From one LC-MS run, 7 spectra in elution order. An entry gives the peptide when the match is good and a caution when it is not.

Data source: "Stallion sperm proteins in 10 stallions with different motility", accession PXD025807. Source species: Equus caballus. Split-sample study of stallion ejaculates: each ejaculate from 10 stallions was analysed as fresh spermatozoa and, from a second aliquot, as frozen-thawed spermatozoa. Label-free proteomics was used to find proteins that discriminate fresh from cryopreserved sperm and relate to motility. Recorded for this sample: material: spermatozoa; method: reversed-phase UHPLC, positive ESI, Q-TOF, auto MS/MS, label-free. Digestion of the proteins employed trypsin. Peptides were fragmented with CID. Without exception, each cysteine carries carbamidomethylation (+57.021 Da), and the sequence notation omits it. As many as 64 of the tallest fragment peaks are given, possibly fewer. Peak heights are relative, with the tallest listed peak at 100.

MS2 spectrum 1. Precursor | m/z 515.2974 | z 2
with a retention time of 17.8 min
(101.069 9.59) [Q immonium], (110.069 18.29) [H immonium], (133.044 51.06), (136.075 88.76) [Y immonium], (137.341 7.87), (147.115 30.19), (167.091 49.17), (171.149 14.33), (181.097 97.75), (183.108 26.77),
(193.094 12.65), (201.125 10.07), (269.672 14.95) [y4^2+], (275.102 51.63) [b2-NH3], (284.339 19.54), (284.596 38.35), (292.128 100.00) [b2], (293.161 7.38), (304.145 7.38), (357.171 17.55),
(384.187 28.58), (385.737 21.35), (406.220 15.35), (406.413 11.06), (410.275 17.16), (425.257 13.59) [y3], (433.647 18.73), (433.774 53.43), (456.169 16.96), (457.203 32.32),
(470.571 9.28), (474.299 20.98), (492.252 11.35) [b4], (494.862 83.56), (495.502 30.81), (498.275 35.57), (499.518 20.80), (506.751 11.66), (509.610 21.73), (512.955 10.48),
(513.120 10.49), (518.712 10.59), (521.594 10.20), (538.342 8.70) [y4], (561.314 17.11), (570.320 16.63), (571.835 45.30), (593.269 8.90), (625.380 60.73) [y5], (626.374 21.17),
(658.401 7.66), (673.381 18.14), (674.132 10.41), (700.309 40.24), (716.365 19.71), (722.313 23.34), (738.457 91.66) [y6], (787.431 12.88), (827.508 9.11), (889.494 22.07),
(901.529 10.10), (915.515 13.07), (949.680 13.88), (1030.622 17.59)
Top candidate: YQISIHLR
Posterior probability: 0.95
Mods: none
Taxon: Equus caballus
Order not fixed by the main ion series: Y1-Q2, H6-R8

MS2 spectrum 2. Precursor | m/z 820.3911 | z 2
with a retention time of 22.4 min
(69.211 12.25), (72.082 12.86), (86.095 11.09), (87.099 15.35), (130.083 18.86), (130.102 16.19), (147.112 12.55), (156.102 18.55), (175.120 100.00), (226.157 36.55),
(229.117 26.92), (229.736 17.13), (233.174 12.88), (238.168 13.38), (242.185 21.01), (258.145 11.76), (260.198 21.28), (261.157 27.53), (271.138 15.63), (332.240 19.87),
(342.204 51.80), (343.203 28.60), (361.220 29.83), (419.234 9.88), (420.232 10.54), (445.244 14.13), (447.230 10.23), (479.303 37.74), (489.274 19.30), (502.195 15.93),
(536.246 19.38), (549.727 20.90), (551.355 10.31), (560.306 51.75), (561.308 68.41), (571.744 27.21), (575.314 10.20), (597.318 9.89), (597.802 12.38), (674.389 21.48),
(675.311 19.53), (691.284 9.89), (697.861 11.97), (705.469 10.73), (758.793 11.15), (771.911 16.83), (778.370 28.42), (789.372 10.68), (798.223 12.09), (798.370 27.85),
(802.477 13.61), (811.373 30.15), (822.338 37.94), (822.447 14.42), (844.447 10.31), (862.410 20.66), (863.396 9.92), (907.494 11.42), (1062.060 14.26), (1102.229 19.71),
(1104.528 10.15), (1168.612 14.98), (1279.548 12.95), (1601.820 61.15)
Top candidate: none found

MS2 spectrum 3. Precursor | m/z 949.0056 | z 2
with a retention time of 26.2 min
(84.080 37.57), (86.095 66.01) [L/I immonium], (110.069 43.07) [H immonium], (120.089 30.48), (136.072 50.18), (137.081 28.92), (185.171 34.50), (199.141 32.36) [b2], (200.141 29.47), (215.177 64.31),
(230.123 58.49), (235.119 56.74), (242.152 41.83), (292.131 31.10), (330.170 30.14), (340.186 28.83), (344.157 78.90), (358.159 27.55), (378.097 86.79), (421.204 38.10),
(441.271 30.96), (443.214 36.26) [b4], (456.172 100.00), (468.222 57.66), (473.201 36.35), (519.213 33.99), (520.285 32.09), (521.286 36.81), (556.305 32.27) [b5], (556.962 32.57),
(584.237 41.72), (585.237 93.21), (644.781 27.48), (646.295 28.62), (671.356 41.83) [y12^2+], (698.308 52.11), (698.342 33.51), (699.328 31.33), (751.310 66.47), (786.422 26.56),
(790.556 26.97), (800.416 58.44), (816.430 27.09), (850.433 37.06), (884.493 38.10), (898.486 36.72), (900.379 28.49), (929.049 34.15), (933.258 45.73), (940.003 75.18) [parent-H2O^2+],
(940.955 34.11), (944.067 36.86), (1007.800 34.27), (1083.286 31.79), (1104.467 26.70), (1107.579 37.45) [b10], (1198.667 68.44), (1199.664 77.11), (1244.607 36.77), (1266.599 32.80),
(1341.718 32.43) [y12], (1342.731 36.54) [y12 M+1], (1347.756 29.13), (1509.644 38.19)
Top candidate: VVEDLPHGFLSLAALCR
Posterior probability: 0.90
Mods: only the fixed ones
Taxon: Equus caballus
Order not fixed by the main ion series: E3-D4, P6-L10, S11-R17

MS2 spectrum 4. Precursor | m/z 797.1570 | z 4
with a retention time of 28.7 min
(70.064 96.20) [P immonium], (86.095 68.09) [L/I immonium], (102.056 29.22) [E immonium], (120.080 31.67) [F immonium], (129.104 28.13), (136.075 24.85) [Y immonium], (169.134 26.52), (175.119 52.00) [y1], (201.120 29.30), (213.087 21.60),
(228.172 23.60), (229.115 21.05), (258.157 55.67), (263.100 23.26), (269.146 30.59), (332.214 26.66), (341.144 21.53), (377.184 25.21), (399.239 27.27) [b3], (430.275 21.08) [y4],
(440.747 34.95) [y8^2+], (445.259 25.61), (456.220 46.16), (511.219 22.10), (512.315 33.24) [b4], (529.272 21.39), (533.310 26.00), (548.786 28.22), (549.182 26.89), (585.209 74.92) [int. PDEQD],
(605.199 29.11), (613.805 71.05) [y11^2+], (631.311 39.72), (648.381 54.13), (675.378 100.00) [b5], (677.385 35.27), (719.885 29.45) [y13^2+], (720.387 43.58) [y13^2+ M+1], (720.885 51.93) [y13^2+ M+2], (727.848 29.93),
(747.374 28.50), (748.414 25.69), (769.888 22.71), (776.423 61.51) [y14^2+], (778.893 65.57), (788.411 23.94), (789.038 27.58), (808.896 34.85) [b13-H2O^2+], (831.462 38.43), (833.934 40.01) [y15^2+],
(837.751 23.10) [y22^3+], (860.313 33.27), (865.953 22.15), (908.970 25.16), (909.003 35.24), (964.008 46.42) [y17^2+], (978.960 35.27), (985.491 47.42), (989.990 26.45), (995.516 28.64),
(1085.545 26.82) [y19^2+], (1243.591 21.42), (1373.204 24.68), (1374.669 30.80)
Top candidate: LRELYPDEQDLFDIVLMTNNHAQVGVR
Posterior probability: 0.90
Mods: none
Taxon: Equus caballus
Order not fixed by the main ion series: L1-E3, P6-E8, Q9-D10, L11-F12, V15-L16, M17-N19, N20-Q23, V24-V26

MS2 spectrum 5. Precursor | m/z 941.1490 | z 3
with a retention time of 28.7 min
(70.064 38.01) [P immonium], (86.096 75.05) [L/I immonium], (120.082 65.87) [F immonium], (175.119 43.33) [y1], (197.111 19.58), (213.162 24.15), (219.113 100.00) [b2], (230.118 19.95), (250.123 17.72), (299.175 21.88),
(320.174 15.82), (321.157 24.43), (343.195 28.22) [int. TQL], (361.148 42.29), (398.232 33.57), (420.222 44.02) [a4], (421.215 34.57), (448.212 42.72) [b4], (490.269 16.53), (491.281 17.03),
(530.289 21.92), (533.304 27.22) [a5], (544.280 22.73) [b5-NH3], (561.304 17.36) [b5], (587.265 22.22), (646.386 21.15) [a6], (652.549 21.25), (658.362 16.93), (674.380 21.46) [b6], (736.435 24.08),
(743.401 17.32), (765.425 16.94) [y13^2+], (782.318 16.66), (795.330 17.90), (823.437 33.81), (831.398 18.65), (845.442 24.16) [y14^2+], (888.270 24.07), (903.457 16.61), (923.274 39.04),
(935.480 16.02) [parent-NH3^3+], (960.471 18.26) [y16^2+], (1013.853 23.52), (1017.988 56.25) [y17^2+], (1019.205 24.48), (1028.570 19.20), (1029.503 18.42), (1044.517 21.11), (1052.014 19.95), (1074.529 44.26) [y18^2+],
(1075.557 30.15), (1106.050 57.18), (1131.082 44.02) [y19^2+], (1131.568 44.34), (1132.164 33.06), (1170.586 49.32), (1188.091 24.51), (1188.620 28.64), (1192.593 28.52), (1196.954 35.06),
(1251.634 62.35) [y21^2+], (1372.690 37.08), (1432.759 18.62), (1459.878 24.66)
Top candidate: AFTQLLLDDDCPTAIFPSRPFLQR
Posterior probability: 0.90
Mods: only the fixed ones
Taxon: Equus caballus
Order not fixed by the main ion series: A1-F2, P12-Q23

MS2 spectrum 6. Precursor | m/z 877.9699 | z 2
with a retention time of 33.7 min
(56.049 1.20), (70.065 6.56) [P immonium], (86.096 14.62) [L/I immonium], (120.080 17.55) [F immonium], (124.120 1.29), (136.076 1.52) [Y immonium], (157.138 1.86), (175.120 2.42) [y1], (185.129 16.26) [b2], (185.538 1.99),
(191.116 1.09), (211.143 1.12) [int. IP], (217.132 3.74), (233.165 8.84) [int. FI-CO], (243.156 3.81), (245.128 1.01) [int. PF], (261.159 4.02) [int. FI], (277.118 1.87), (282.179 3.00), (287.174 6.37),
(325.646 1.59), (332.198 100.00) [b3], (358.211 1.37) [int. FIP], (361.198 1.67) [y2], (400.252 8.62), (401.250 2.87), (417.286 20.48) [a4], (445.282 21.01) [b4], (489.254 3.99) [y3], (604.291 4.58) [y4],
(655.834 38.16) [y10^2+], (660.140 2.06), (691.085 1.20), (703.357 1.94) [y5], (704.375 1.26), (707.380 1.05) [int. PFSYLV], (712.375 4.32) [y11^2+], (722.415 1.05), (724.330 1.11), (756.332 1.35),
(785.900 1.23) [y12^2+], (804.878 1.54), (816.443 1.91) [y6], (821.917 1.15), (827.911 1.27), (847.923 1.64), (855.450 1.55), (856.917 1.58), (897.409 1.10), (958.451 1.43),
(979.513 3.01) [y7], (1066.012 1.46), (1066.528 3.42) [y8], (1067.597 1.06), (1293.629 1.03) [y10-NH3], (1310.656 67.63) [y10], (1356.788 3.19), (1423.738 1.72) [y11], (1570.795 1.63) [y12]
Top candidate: IAFIPFSYLVDQWR
Posterior probability: 0.99
Mods: none
Taxon: Equus caballus
Order not fixed by the main ion series: I1-A2, P5-F6

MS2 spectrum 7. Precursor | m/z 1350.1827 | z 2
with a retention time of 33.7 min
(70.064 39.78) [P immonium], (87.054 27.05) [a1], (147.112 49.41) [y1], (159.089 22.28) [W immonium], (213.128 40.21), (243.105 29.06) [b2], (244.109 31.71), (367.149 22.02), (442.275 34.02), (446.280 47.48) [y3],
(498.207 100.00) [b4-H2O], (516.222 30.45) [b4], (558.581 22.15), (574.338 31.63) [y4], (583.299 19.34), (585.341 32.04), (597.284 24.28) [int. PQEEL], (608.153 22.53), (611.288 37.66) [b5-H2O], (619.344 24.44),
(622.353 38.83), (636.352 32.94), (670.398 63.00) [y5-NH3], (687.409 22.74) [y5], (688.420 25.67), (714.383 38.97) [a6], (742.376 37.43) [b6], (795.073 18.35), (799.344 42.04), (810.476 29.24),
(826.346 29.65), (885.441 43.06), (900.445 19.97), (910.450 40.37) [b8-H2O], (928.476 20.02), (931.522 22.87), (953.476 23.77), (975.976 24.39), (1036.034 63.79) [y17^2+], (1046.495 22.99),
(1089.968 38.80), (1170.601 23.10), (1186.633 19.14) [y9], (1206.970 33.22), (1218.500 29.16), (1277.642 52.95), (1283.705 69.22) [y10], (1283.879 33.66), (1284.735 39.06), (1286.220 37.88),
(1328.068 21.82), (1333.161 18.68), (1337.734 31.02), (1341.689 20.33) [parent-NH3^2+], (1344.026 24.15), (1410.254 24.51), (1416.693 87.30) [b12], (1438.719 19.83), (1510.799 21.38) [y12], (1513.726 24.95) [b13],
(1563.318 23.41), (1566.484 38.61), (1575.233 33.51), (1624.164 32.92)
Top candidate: NQWSIIGEFNNLPQEELIQWIK
Posterior probability: 0.90
Mods: none
Taxon: Equus caballus
Order not fixed by the main ion series: N1-Q2, W3-S4, G7-N10, N11-L12, Q14-L17, W20-I21